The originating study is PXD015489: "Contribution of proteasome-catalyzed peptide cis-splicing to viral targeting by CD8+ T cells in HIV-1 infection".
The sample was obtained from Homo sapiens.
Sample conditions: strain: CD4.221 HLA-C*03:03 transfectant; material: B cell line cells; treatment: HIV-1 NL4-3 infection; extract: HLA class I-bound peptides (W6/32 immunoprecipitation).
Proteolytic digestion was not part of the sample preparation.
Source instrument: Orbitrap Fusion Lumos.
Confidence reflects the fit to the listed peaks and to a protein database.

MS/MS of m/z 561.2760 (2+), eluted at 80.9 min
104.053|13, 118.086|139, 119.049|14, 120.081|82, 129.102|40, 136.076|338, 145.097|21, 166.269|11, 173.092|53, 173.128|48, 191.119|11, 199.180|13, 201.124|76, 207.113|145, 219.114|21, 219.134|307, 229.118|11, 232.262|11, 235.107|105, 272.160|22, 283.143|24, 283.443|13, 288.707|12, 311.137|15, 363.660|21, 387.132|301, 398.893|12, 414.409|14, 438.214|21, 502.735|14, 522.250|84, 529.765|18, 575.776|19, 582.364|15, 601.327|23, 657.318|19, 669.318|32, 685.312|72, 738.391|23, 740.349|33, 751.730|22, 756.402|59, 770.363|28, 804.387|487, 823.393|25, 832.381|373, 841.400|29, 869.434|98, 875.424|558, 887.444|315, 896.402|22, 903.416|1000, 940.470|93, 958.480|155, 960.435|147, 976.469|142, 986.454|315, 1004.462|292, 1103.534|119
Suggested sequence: YAMRYFATV (confident, 99%)
Matched intensity: 84% | Bond coverage: 8 of 8 | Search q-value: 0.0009 | Residues whose order the peaks leave open: none
Fragment matches:
- M immonium, 104.053
- y1, 118.086
- F immonium, 120.081
- Y immonium, 136.076
- int AT-CO, 145.097
- int AT, 173.092
- int FA-CO, 191.119
- y2-H2O, 201.124
- a2, 207.113
- int FA, 219.114
- y2, 219.134
- b2, 235.107
- y3-H2O, 272.160
- int YF-CO, 283.143
- int YF, 311.137
- b8²⁺, 502.735
- b4, 522.250
- a5, 657.318
- b5, 685.312
- y6-H2O, 738.391
- y6, 756.402
- a6, 804.387
- b6, 832.381
- y7-H2O, 869.434
- a7, 875.424
- y7, 887.444
- b7, 903.416
- y8-H2O, 940.470
- y8, 958.480
- a8, 976.469
- b8-H2O, 986.454
- b8, 1004.462